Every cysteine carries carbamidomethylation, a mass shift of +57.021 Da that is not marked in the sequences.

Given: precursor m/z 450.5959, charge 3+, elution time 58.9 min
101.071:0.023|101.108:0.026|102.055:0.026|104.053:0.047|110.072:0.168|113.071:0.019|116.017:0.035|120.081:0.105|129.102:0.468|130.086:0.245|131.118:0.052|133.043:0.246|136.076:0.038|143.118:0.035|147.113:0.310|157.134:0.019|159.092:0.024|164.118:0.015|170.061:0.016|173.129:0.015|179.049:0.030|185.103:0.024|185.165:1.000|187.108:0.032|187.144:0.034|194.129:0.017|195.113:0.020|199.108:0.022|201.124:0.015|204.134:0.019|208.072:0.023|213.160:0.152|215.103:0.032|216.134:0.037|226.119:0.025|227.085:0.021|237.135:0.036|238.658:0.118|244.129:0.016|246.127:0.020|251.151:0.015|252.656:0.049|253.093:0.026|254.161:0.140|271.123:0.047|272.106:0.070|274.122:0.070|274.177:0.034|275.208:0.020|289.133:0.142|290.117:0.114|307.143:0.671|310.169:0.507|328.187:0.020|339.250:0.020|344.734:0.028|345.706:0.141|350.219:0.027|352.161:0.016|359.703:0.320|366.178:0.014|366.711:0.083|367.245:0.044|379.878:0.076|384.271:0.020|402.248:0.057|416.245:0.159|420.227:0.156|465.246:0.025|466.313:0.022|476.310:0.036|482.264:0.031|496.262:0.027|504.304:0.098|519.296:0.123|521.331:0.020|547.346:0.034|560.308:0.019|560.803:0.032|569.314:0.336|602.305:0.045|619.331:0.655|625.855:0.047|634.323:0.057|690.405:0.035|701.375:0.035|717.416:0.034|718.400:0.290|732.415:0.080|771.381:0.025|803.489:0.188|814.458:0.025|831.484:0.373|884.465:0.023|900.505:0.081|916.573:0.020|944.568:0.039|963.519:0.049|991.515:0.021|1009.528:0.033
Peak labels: y1 147.113, y2 307.143, y3 420.227, y4 519.296, y5 634.323, y6 771.381, y7 884.465, y9++ 569.314, y9+++ 379.878, y10++ 625.855, b2 213.160, b4 466.313, b7 831.484, b7++ 416.245, y1-H2O 129.102, y1-NH3 130.086, y2-H2O 289.133, y2-NH3 290.117, y9-H2O++ 560.308, y9-NH3++ 560.803, b6-NH3++ 350.219, b7-NH3 814.458, a2 185.165, a7 803.489, DV-CO internal 187.108, DV internal 215.103, LC-CO internal 246.127, IH internal 251.151, HD internal 253.093, PR internal 254.161, LC internal 274.122, DVL internal 328.187, HDV internal 352.161, IHD internal 366.178, LPR internal 367.245, IHDV internal 465.246, PRIH internal 504.304, PRIHD internal 619.331, PRIHDV internal 718.400, immonium K 101.108, immonium H 110.072, immonium C(cam) 133.043
Proposed peptides:
#1 VLPRIHDVLCK, probability 0.99
Mods: only the fixed ones; Precursor mass error: +0.7 ppm; Intensity explained: 70%; Bond coverage: 9 of 10; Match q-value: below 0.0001; Organism: Mus musculus; Neutral mass: 1348.766 Da

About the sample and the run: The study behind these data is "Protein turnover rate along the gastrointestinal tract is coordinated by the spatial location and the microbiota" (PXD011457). The sample was obtained from Mus musculus. The sample: fraction: SAX fraction pH 11. For digestion, trypsin was used. Fragmentation type: HCD.